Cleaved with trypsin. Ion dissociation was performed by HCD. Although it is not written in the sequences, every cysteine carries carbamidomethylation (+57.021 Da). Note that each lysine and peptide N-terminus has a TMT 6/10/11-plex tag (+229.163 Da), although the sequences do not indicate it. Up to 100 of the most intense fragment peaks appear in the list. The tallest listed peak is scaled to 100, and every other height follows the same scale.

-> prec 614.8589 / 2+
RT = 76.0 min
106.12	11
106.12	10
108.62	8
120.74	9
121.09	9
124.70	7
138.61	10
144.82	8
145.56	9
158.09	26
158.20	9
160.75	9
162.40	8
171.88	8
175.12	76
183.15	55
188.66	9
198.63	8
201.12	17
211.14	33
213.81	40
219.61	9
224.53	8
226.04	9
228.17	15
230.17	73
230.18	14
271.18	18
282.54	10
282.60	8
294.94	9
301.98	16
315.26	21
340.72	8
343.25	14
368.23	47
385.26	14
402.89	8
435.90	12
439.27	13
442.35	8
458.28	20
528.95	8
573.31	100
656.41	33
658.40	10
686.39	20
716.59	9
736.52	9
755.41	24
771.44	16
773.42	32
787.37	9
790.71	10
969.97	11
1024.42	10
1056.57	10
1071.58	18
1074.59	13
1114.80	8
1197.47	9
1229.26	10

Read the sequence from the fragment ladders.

The precursor sits at m/z 614.8589 with charge 2+, so the neutral mass is 1227.703 Da.

y ladder (C-terminus first), start = water + proton (19.018):
y1 175.12: +156.10 = R
y3 385.26: +210.14 = tentatively L/I + P, order unknown
y 656.41: +271.15 = an unread stretch
y 771.44: +115.03 = D
Difference between MH+ and the last y ion: 457.27 = tentatively D + L/I, or E + V, or M + P, after taking off the terminal +229.16, order unknown

Series: b; read from: N-terminus; start: a proton (1.007):
b1 343.25: +342.24 = L/I with the terminal +229.16
b2 458.28: +115.03 = D
b3 573.31: +115.03 = D
b4 686.39: +113.08 = L/I
b5 773.42: +87.03 = S

The complement of y 385.26 lies 71.04 from b 773.42: A

What the steps support is LDDLSA[210.14]R; they leave the rest open. Mass does not tell L from I, so L stands for either.

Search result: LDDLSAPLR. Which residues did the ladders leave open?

210.14: PL, 210.137 by calculation
The peptide's calculated mass is 1227.703 Da.

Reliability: confident, 99%
Marked peaks:
175.12	y1
385.26	y3
656.41	y6
771.44	y7
343.25	b1
458.28	b2
573.31	b3
686.39	b4
773.42	b5
158.09	y1-NH3
271.18	y2-NH3
368.23	y3-NH3
439.27	y4-NH3
755.41	b5-H2O
315.26	a1
658.40	a4
183.15	PL-CO internal
201.12	LS internal
211.14	PL internal
230.17	cleaved tag